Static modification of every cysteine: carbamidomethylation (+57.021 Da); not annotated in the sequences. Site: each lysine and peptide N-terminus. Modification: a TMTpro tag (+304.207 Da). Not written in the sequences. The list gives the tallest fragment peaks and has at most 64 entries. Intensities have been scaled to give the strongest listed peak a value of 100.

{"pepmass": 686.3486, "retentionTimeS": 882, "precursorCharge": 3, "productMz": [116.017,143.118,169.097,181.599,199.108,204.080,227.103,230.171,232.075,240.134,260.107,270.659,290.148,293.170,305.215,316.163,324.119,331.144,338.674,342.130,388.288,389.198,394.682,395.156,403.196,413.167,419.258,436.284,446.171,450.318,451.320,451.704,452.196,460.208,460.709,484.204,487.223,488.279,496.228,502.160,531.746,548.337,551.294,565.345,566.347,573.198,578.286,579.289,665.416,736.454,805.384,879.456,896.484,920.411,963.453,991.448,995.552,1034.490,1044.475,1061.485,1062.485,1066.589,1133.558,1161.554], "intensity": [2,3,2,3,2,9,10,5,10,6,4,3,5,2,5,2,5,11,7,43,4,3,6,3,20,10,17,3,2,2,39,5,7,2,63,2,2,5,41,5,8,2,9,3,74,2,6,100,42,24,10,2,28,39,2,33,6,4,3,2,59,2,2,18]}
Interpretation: NCPEDAAVCAVDK (99%)
Modified residues: only the fixed ones
Molecular formula: C73[13C]14H143N19[15N]4O29S2
Matched intensity: 74%
Observed mass: 2056.024 Da
Order not shown by the fragments: P3-E4
Interpreted peaks:
451.320	y1
566.347	y2
665.416	y3
736.454	y4
896.484	y5
995.552	y6
1066.589	y7
419.258	b1
579.289	b2
805.384	b4
920.411	b5
991.448	b6
1062.485	b7
1161.554	b8
548.337	y2-H2O
879.456	y5-NH3
1044.475	b7-H2O
551.294	a2
963.453	a6
1034.490	a7
1133.558	a8
199.108	internal-PE-CO
204.080	internal-CA-CO
227.103	internal-PE
232.075	internal-CA
260.107	internal-VC
324.119	internal-PED-H2O
331.144	internal-AVC
342.130	internal-PED
413.167	internal-PEDA
446.171	internal-CAVD
484.204	internal-PEDAA
502.160	internal-CPED
305.215	intact tag

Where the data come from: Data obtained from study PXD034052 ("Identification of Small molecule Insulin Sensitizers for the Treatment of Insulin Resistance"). Source organism: Mus musculus. Conditions of this sample: multiplex: pooled TMTpro-16plex channels of mixed experimental conditions. Proteolysis: trypsin. Recorded with HCD fragmentation (instrument: Orbitrap Eclipse).